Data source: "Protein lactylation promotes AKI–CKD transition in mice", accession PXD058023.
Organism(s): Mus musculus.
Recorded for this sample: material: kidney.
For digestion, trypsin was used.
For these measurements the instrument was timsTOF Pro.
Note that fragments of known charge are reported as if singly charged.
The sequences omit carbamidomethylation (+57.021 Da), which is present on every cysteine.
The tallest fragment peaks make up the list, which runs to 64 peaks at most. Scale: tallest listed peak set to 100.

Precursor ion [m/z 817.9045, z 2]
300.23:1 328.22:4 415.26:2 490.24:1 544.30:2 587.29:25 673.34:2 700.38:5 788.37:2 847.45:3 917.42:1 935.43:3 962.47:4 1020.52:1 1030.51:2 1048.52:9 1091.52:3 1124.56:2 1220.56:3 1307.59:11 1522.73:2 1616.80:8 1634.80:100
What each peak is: 300.23: a2; 328.22: b2; 415.26: b3; 490.24: y3; 544.30: b4; 587.29: y4; 673.34: b5; 700.38: y5; 788.37: b6; 847.45: y6; 917.42: b7-H2O; 935.43: b7; 962.47: y7; 1020.52: a8; 1030.51: b8-H2O; 1048.52: b8; 1091.52: y8; 1220.56: y9; 1307.59: y10; 1634.80: prec
Call: LK[hydroxyisobutyryl]SEEDFLPWER
P(correct): 90%
PTMs: hydroxyisobutyrylation on K2 | Error: -2.7 ppm | Explained intensity: 94% | Protein's organism: Mus musculus